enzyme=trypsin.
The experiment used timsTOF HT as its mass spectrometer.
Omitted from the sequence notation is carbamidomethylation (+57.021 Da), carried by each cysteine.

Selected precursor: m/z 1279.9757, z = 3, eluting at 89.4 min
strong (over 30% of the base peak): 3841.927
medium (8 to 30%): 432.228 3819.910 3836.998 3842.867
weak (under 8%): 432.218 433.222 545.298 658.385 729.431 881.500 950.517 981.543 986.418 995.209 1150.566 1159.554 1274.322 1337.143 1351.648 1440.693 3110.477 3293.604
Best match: VIRDEQPDLVLLQEIDDGSSATDDQDQLALIQER
Match confidence: 60%
Precursor neutral mass: 3836.905 Da
Ions assigned: 432.22 (y3) | 545.30 (y4) | 658.39 (y5) | 729.43 (y6) | 881.50 (b15++) | 1337.14 (y24++) | 3293.60 (b30)